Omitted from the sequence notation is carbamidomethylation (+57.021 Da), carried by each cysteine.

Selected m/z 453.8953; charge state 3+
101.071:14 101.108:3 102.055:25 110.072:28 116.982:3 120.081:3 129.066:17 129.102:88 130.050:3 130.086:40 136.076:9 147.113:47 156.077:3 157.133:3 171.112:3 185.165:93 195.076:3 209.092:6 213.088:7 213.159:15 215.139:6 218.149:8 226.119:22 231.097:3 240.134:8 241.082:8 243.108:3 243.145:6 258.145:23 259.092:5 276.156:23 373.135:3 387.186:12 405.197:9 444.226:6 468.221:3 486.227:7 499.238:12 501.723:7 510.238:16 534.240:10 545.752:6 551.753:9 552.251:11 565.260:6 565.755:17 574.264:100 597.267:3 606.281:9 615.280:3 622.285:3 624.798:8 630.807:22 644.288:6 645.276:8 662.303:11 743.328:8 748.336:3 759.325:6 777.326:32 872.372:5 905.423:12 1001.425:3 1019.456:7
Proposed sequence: VIGANKN[Deamidated]QEEEK - 98%
Chemical formula: C56H94N16O23; Calculated mass: 1358.6678 Da; Bond coverage: 11 of 11; Source protein: Thyroid hormone receptor-associated protein 3 (THRAP3, Q9Y2W1); Location: 456-467; Neutral mass: 1358.664 Da
Fragment assignments: 101.07 [imm(Q)], 101.11 [imm(K)], 102.06 [imm(E)], 129.07 [int(GA)], 129.10 [y1-H2O], 130.09 [y1-NH3], 147.11 [y1], 171.11 [int(IG)], 185.17 [a2], 213.16 [b2], 231.10 [int(EE-CO)], 241.08 [int(EE-H2O)], 243.11 [int(GAN)], 243.15 [int(NK)], 258.15 [y2-H2O], 259.09 [int(EE)], 276.16 [y2], 373.14 [int(N[Deamidated]QE)], 387.19 [y3-H2O], 405.20 [y3], 486.23 [int(NKN[Deamidated]Q)], 501.72 [y8-NH3++], 510.24 [y8++], 534.24 [y4], 545.75 [y9++], 565.26 [y10-H2O++], 565.76 [y10-NH3++], 574.26 [y10++], 630.81 [y11++], 644.29 [y5-H2O], 645.28 [y5-NH3], 662.30 [y5], 777.33 [y6], 905.42 [y7], 1019.46 [y8]

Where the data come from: Species of origin: Homo sapiens. Sample details: method: Q Exactive, LC-MS/MS. The proteins underwent trypsin digestion. The method of fragmentation was HCD.